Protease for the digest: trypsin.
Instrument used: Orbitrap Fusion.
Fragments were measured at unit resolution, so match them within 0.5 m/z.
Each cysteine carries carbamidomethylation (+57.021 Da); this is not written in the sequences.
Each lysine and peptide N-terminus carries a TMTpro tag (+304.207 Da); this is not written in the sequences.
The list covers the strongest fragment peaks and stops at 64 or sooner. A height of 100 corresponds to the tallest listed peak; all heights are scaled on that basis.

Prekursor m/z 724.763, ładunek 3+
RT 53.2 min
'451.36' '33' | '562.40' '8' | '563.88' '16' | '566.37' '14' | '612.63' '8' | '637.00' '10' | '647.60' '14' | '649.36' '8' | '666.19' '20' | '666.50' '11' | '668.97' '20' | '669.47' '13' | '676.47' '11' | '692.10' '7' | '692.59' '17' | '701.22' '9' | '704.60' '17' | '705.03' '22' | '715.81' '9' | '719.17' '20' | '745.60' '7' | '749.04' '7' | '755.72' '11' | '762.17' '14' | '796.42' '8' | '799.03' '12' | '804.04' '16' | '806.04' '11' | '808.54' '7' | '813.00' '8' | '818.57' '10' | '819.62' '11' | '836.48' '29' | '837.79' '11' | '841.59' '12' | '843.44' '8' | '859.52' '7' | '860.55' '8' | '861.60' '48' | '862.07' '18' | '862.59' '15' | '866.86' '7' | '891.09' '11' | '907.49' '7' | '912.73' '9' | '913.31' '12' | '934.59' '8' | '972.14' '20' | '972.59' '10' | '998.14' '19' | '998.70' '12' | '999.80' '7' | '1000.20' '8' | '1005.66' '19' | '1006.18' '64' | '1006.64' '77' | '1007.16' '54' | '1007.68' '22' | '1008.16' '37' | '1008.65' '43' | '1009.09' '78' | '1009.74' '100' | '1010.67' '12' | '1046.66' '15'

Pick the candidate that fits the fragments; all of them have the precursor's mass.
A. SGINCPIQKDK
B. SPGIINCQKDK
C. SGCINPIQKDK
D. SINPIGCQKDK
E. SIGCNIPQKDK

The answer is A. How many b and y ions does each candidate match? 15 for A, 9 for B, 11 for C, 8 for D and 13 for E.

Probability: 99%
Annotated peaks: 451.36 -> y(1) | 566.37 -> y(2) | 998.70 -> y(3) | 668.97 -> y(6)^2 | 749.04 -> y(7)^2 | 806.04 -> y(8)^2 | 891.09 -> y(10)^2 | 562.40 -> b(3) | 676.47 -> b(4) | 836.48 -> b(5) | 1046.66 -> b(7) | 804.04 -> b(9)^2 | 861.60 -> b(10)^2 | 999.80 -> y(3) 13C